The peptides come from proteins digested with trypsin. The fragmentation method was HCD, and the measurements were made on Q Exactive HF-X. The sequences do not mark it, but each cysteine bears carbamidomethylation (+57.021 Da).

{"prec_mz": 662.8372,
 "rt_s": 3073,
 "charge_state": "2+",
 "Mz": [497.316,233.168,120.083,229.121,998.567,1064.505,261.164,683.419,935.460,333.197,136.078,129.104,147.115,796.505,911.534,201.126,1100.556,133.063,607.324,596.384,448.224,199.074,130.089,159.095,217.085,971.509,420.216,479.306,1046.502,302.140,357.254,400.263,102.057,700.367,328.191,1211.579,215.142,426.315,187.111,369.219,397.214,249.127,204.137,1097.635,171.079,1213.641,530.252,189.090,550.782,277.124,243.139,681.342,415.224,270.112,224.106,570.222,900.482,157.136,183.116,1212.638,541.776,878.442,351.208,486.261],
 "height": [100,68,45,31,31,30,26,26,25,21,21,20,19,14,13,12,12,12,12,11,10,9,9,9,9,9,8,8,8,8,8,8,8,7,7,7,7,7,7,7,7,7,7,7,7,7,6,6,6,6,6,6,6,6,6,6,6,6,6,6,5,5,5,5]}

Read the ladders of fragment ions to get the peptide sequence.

Precursor record: m/z 662.8372 | charge 2+ | neutral mass 1323.660 Da.

y series, read from the C-terminus, starting from water plus a proton (19.018):
y1 147.115: +128.097 = K
y2 333.197: +186.082 = W
y3 448.224: +115.027 = D
y 878.442: +430.218 = a gap that this step does not resolve
y 935.460: +57.018 = G
y 1064.505: +129.045 = E
y 1211.579: +147.074 = F
Beyond the last y ion, up to the whole peptide (MH+): 113.09 = L/I

Partial sequence: LFEG[430.218]DWK. L = Leu or Ile.

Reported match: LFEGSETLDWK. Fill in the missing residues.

430.218: SETL, 430.206 by calculation
Peptide mass: 1323.635 Da (calculated).

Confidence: 99%
Ions assigned: 102.057 E immonium, 120.083 F immonium, 129.104 y1-18, 130.089 y1-17, 147.115 y1, 159.095 W immonium, 233.168 a2, 261.164 b2, 333.197 y2, 448.224 y3, 878.442 y7, 935.460 y8, 1046.502 y9-18, 1064.505 y9, 1211.579 y10
Likely also present: LDVSDLSVPPGVK [z=2] - 229.121 b2, 328.191 b3, 400.263 y4, 415.224 b4, 497.316 y5, 530.252 b5, 596.384 y6, 683.419 y7, 796.505 y8, 911.534 y9, 998.567 y10, 1097.635 y11